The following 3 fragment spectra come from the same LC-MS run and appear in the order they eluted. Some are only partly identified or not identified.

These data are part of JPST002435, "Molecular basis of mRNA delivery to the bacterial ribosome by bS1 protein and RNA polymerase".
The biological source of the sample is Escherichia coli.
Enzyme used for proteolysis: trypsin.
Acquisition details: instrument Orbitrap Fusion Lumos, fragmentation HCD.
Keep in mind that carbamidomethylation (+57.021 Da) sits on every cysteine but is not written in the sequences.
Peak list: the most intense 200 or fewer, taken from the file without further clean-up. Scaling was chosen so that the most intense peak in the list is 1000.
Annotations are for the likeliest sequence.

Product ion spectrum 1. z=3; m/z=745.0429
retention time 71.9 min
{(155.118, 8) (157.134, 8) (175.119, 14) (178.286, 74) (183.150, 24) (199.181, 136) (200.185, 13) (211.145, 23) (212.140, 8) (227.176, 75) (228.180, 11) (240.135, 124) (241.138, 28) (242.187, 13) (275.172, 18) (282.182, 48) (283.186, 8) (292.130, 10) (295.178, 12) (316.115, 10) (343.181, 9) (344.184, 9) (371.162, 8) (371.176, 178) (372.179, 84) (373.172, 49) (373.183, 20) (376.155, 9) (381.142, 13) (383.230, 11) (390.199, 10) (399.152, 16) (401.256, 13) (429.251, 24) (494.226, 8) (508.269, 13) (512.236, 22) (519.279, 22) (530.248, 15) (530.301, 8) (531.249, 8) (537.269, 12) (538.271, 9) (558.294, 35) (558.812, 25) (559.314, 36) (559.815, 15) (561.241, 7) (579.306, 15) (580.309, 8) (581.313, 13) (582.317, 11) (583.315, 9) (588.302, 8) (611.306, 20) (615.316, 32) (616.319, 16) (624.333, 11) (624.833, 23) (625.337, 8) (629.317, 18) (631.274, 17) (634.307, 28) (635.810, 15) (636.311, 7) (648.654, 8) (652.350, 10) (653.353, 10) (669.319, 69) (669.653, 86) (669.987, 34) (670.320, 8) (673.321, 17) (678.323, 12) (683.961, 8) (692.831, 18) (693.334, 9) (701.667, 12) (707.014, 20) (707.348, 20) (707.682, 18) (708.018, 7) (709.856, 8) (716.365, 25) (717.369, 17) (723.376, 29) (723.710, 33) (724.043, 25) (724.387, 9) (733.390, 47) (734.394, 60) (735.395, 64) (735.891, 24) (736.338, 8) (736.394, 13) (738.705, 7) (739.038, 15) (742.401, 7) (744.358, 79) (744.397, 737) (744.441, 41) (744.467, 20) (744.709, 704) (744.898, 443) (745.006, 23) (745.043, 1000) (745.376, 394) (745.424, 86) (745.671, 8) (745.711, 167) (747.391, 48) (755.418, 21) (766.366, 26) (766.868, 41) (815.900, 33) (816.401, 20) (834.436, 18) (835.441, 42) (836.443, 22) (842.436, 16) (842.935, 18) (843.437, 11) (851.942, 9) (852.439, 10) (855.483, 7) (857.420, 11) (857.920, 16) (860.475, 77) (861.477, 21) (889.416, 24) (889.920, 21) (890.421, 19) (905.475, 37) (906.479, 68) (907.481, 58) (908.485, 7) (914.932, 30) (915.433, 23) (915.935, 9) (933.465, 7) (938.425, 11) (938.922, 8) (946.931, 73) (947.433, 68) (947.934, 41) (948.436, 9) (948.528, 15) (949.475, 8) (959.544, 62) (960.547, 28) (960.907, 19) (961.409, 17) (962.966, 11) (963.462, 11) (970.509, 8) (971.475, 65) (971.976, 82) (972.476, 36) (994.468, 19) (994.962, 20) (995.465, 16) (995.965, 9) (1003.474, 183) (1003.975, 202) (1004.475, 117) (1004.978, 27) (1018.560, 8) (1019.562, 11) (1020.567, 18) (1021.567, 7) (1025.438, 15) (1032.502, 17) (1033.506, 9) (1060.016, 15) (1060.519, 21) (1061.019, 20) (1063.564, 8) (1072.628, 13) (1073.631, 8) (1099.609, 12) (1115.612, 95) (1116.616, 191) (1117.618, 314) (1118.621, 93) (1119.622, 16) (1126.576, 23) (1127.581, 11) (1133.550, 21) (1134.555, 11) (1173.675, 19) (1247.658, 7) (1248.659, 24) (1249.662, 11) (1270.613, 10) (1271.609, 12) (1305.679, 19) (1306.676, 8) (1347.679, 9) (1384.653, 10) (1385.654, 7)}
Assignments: 175.119 = y1 +R, 508.269 = y3 +WF, 579.306 = y4 +A, 716.365 = y5 +H, 1032.502 = y8 +STQ, 1133.550 = y9 +T, 1270.613 = y10 +H, 635.810 = y10++, 1384.653 = y11 +N, 692.831 = y11++, 766.366 = y12++ +F, 815.900 = y13++ +V, 889.416 = y14++ +M[Oxidation], 946.931 = y15++ +D, 1003.474 = y16++ +L, 669.319 = y16+++, 1060.016 = y17++ +I, 707.014 = y17+++, 227.176 = b2 +II, 857.420 = y14-CH4SO++, 914.932 = y15-CH4SO++, 938.425 = y15-NH3++, 971.475 = y16-CH4SO++, 994.468 = y16-H2O++, 199.181 = a2, 723.376 = precursor-CH4SO+++, 738.705 = precursor-H2O+++, 739.038 = precursor-NH3+++, 744.709 = precursor+++, 376.155 = internal LDM[Oxidation], 200.185 = a2 M+1, 228.180 = b2 M+1, 580.309 = y4 M+1, 636.311 = y10++ M+1, 669.653 = y16+++ M+1, 669.987 = y16+++ M+2, 670.320 = y16+++ M+3, 693.334 = y11++ M+1, 707.348 = y17+++ M+1, 707.682 = y17+++ M+2, 708.018 = y17+++ M+3, 717.369 = y5 M+1, 723.710 = precursor-CH4SO+++ M+1, 724.043 = precursor-CH4SO+++ M+2, 745.043 = precursor+++ M+1, 745.376 = precursor+++ M+2, 745.711 = precursor+++ M+3, 766.868 = y12++ M+1, 816.401 = y13++ M+1, 857.920 = y14-CH4SO++ M+1, 889.920 = y14++ M+1, 890.421 = y14++ M+2, 915.433 = y15-CH4SO++ M+1, 915.935 = y15-CH4SO++ M+2, 938.922 = y15-NH3++ M+1, 947.433 = y15++ M+1, 947.934 = y15++ M+2, 948.436 = y15++ M+3, 971.976 = y16-CH4SO++ M+1, 972.476 = y16-CH4SO++ M+2, 994.962 = y16-H2O++ M+1, 995.465 = y16-H2O++ M+2, 995.965 = y16-H2O++ M+3, 1003.975 = y16++ M+1, 1004.475 = y16++ M+2, 1004.978 = y16++ M+3, 1033.506 = y8 M+1, 1060.519 = y17++ M+1, 1061.019 = y17++ M+2, 1134.555 = y9 M+1, 1271.609 = y10 M+1, 1385.654 = y11 M+1
Match: IILDM[Oxidation]VFNHTSTQHAWFR with an M+1 precursor, 0.99
Bonds covered: 14 of 17; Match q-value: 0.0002; Protein: Trehalose-6-phosphate hydrolase (treC, P28904); Order not shown by the fragments: S11-Q13, W16-F17

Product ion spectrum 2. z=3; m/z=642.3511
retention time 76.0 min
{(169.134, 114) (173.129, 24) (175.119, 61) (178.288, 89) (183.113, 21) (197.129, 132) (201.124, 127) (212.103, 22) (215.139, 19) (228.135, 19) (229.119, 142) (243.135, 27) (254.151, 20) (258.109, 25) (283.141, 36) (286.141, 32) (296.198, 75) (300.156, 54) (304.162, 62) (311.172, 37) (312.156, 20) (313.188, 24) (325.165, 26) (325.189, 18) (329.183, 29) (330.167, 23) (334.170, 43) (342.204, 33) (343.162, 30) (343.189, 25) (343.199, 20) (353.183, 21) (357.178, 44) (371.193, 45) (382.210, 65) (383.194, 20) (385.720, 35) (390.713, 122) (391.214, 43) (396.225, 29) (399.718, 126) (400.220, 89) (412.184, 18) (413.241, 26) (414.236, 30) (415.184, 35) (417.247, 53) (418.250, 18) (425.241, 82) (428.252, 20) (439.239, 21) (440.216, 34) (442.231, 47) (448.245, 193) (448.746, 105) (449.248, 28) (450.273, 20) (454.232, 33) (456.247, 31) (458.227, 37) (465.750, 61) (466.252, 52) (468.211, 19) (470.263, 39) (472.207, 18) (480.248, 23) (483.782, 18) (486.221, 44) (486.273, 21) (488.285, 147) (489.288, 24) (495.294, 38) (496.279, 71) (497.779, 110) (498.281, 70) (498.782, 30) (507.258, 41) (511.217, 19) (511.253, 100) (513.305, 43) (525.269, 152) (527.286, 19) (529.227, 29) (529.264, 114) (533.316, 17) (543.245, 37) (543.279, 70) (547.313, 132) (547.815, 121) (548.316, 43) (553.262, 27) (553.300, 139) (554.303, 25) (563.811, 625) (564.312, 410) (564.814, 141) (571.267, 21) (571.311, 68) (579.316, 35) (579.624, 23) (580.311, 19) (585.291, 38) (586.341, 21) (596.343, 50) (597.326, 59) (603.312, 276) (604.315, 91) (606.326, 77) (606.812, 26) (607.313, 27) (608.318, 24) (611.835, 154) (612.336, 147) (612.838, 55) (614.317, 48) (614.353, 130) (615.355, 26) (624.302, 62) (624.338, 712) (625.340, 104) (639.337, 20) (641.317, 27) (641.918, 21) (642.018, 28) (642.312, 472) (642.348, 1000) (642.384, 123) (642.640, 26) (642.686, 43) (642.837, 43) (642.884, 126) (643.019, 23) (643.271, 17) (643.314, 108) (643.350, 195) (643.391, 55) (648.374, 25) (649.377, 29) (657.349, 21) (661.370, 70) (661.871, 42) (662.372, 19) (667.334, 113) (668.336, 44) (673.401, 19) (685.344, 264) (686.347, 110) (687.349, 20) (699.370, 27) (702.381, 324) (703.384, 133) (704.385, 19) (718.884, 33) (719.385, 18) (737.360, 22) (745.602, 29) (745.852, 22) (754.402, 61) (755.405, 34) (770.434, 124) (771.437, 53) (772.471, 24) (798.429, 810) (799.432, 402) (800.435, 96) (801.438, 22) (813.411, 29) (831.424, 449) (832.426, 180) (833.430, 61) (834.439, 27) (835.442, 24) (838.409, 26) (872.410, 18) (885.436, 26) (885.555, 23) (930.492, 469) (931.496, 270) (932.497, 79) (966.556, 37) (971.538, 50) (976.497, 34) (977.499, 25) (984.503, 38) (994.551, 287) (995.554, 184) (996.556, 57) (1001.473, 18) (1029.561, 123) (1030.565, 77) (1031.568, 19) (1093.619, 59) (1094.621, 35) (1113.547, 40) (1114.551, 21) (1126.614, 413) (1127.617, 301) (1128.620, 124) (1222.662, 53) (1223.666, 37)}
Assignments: 175.119 = y1 +R, 304.162 = y2 +E, 417.247 = y3 +L, 488.285 = y4 +A, 603.312 = y5 +D, 702.381 = y6 +V, 831.424 = y7 +E, 930.492 = y8 +V, 465.750 = y8++, 1029.561 = y9 +V, 1126.614 = y10 +P, 563.811 = y10++, 343.189 = b2 +RW, 685.344 = b6, 798.429 = b7 +L, 399.718 = b7++, 448.245 = b8++ +P, 994.551 = b9 +V, 497.779 = b9++, 1093.619 = b10 +V, 547.313 = b10++, 1222.662 = b11 +E, 611.835 = b11++, 661.370 = b12++ +V, 718.884 = b13++ +D, 754.402 = b14++ +A, 813.411 = y7-H2O, 667.334 = b6-H2O, 334.170 = b6-H2O++, 390.713 = b7-H2O++, 439.239 = b8-H2O++, 657.349 = a6, 770.434 = a7, 966.556 = a9, 642.018 = precursor+++, 169.134 = internal PV-CO, 197.129 = internal PV, 201.124 = internal VE-CO, 215.139 = internal TL, 229.119 = internal VE, 243.135 = internal LE, 286.141 = internal VDA, 296.198 = internal PVV, 300.156 = internal DAL, 343.162 = internal PGST, 415.184 = internal EVDA, 425.241 = internal PVVE, 456.247 = internal PGSTL, 553.300 = internal PGSTLP, 639.337 = internal PVVEVD, 391.214 = b7-H2O++ M+1, 400.220 = b7++ M+1, 418.250 = y3 M+1, 448.746 = b8++ M+1, 449.248 = b8++ M+2, 466.252 = y8++ M+1, 489.288 = y4 M+1, 498.281 = b9++ M+1, 498.782 = b9++ M+2, 547.815 = b10++ M+1, 548.316 = b10++ M+2, 554.303 = internal PGSTLP M+1, 564.312 = y10++ M+1, 564.814 = y10++ M+2, 604.315 = y5 M+1, 612.336 = b11++ M+1, 612.838 = b11++ M+2, 642.348 = precursor+++ M+1, 642.686 = precursor+++ M+2, 643.019 = precursor+++ M+3, 661.871 = b12++ M+1, 662.372 = b12++ M+2, 668.336 = b6-H2O M+1, 686.347 = b6 M+1, 687.349 = b6 M+2, 703.384 = y6 M+1, 704.385 = y6 M+2, 719.385 = b13++ M+1, 771.437 = a7 M+1, 799.432 = b7 M+1, 800.435 = b7 M+2, 801.438 = b7 M+3, 832.426 = y7 M+1, 833.430 = y7 M+2, 834.439 = y7 M+3, 931.496 = y8 M+1, 932.497 = y8 M+2, 995.554 = b9 M+1, 996.556 = b9 M+2, 1030.565 = y9 M+1, 1031.568 = y9 M+2, 1094.621 = b10 M+1, 1127.617 = y10 M+1, 1128.620 = y10 M+2, 1223.666 = b11 M+1
Match: RWPGSTLPVVEVDALER with an M+1 precursor, 0.99
Bonds covered: 12 of 16; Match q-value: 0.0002; Protein: o-succinylbenzoate synthase (menC, P58484); Order not shown by the fragments: R1-W2, P3-T6

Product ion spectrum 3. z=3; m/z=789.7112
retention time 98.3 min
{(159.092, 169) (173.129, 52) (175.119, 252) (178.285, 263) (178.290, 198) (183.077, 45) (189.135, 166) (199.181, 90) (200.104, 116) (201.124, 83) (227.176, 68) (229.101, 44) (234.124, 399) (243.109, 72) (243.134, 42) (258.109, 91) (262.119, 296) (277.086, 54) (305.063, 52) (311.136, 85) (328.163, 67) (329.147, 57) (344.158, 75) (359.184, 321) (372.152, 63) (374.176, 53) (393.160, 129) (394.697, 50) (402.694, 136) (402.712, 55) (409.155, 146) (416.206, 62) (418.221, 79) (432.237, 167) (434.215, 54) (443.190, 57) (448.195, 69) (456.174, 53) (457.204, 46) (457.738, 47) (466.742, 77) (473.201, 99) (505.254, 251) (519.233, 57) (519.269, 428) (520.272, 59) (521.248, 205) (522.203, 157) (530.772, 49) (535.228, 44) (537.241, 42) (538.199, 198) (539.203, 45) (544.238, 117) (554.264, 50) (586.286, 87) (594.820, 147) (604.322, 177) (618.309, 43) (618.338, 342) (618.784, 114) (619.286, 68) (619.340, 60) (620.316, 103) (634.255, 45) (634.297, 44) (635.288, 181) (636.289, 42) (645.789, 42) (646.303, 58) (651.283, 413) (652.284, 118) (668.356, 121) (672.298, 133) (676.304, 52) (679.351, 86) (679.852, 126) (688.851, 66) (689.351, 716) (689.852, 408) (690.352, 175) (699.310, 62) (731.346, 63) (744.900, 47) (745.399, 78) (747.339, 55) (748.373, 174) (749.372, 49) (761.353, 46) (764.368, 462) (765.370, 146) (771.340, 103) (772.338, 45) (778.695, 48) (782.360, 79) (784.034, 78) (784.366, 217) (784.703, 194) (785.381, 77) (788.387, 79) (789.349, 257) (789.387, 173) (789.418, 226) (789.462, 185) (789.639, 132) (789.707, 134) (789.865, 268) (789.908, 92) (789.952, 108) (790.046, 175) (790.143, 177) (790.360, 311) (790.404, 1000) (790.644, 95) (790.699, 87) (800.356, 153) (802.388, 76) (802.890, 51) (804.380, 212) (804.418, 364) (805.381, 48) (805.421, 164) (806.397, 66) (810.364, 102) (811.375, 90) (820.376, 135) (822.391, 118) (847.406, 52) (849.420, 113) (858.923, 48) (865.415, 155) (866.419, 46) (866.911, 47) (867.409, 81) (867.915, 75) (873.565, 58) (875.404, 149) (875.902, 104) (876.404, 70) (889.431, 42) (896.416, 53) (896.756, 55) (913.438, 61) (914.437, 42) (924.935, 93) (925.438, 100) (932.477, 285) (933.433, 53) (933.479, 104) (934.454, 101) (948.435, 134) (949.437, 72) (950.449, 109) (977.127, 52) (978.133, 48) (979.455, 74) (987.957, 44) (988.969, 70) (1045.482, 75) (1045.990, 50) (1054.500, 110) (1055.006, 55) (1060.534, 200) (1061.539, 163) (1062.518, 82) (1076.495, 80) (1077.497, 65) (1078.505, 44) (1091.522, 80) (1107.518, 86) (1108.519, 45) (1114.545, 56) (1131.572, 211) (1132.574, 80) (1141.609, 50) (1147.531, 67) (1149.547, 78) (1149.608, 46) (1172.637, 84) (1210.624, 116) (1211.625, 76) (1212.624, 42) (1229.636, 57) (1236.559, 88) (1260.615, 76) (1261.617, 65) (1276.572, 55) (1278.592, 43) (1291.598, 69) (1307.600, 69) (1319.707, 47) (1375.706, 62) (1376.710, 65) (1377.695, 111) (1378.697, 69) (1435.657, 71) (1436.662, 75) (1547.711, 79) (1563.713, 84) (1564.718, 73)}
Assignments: -
Match: not identified